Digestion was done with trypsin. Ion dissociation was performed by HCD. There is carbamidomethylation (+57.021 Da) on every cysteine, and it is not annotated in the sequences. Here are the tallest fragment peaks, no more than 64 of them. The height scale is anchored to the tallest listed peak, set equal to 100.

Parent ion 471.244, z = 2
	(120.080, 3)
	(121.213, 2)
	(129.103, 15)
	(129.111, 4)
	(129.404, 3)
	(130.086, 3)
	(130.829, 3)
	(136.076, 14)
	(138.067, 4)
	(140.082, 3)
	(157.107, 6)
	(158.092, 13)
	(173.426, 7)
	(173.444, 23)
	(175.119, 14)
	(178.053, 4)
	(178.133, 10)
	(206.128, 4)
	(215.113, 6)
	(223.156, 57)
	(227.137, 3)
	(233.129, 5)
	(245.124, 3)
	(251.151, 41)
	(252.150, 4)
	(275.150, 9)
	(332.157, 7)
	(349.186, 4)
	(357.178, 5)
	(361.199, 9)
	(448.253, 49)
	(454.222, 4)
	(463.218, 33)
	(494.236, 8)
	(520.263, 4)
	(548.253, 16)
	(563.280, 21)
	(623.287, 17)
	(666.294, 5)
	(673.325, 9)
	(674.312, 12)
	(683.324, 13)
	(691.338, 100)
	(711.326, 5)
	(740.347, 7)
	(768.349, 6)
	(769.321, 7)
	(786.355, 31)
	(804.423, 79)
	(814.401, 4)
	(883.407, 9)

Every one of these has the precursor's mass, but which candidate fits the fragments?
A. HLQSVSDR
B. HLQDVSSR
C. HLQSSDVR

B, peptide HLQDVSSR. Matched ions (b and y): 5 for A, 8 for B and 5 for C.

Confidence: almost certain
Labelled peaks:
- 157.11: y1-H2O
- 158.09: y1-NH3
- 175.12: y1
- 223.16: a2
- 245.12: y2-NH3
- 251.15: b2
- 332.16: y3-NH3
- 349.19: y3
- 357.18: internal LQD
- 361.20: b3-H2O
- 448.25: y4
- 494.24: b4
- 563.28: y5
- 673.33: y6-H2O
- 674.31: y6-NH3
- 691.34: y6
- 804.42: y7